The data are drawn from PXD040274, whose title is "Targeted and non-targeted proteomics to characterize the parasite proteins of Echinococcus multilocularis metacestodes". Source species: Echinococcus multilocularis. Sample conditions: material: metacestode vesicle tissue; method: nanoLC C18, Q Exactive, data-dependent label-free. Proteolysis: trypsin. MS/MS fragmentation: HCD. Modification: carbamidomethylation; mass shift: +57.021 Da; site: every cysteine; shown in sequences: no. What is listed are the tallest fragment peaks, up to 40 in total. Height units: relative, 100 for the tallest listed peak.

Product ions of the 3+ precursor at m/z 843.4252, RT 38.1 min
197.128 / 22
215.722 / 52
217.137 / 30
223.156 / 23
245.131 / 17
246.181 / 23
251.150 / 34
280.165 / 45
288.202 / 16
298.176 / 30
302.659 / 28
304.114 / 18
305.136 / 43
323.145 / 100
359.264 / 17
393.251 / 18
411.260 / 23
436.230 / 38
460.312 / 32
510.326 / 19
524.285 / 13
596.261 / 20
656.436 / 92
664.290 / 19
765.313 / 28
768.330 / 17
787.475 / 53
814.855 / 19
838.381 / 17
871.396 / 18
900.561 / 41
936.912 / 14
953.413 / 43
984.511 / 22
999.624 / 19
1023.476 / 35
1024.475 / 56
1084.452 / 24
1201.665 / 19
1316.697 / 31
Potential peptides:
1. NAHICLEDMKDSDVIMPVTLVK (0.99)
Molecular formula: C108H182N28O35S3; Calculated mass: 2527.2485 Da; Precursor error: +2.1 ppm; Bond coverage: 15 of 21; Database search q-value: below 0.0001; Residues the ladder does not order: N1-H3, L6-E7, S12-D13, P17-V18, V21-K22
Peak identities:
int(PV)	197.128
int(IM-CO)	217.137
int(HI-CO)	223.156
int(IM)	245.131
y2	246.181
int(HI)	251.150
int(PVT-H2O)	280.165
int(PVT)	298.176
b3-H2O	305.136
b3	323.145
y3	359.264
int(PVTL)	411.260
b4	436.230
y4	460.312
int(PVTLV)	510.326
b5	596.261
y6	656.436
b11(2+)	664.290
b13(2+)	765.313
y7	787.475
b14(2+)	814.855
b7	838.381
b15(2+)	871.396
y8	900.561
b16(2+)	936.912
b8	953.413
y9	999.624
b9	1084.452
y12	1316.697